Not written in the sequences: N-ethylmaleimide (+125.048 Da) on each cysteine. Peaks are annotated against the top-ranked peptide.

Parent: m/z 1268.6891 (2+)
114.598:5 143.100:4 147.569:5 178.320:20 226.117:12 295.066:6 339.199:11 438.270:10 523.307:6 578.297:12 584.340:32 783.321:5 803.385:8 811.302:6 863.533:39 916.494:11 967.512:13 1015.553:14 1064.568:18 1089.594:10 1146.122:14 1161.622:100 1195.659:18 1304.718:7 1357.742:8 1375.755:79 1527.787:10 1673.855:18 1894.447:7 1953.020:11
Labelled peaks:
mz,ion
1161.622,y12
1375.755,b13
863.533,b8
584.340,y6
1064.568,y11
1195.659,b23^2
1673.855,y17
1146.122,b22^2
967.512,y10
226.117,b2-17
1953.020,b19
339.199,int PQL
438.270,int PQLV
1089.594,b21^2
1357.742,b13-18
1304.718,b12
Best hit: NKPISPLLPEQSAPPPGQTPQLVGA
Probability correct: 90%
Chemical formula: C114H186N30O35; Explained intensity: 77%; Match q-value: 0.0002; Taxon: Rhodotorula toruloides; Observed mass: 2535.364 Da

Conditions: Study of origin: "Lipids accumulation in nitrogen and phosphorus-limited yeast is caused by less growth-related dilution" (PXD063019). Species listed for the study: Yarrowia lipolytica and Rhodotorula toruloides. Conditions of this sample: strain: IFO0880; material: cells; method: label-free data-dependent acquisition, Orbitrap Fusion Lumos. The digestion used trypsin. The spectra were recorded with HCD fragmentation.